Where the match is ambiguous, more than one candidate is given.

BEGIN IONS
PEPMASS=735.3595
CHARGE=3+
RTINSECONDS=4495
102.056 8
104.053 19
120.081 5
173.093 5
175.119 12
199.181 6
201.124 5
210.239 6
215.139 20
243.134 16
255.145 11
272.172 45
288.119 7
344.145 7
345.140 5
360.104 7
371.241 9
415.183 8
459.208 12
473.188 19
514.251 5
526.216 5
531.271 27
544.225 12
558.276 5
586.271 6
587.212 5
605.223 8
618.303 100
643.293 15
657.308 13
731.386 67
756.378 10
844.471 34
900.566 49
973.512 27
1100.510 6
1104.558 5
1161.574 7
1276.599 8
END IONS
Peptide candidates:
1. IEDDIAVTADGMELLSC(cam)VPR (confidence 0.99)
Formula: C92H154N24O34S2
Mass error: +3.0 ppm
Share of listed intensity explained: 80%
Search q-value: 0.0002
Protein: Xaa-Pro dipeptidase (LOC116293104, A0A6P8HKP6)
Location: 450-469
Assignments:
| m/z | ion |
|---|---|
| 175.119 | y1 +R |
| 272.172 | y2 +P |
| 371.241 | y3 +V |
| 531.271 | y4 +C(cam) |
| 618.303 | y5 +S |
| 731.386 | y6 +L |
| 844.471 | y7 +L |
| 973.512 | y8 +E |
| 1104.558 | y9 +M |
| 1161.574 | y10 +G |
| 1276.599 | y11 +D |
| 243.134 | b2 +IE |
| 473.188 | b4 +DD |
| 586.271 | b5 +I |
| 657.308 | b6 +A |
| 756.378 | b7 +V |
| 1100.510 | b11 |
| 255.145 | y2-NH3 |
| 215.139 | a2 |
| 558.276 | a5 |
| 173.093 | int(TA) |
| 201.124 | int(VT) |
| 288.119 | int(TAD) |
| 344.145 | int(DDI) |
| 345.140 | int(TADG) |
| 360.104 | int(EDD) |
| 415.183 | int(DDIA) |
| 102.056 | imm. E |
| 104.053 | imm. M |

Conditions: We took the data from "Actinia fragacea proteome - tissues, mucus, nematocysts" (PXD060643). The analysed material came from Actinia fragacea. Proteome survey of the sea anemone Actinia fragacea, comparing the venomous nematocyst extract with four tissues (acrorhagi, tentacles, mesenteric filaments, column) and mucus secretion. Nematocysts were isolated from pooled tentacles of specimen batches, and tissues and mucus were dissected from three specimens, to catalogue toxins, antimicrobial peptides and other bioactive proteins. Proteins were proteolysed with trypsin. Mass spectrometer: Q Exactive HF. Fragmentation method: HCD.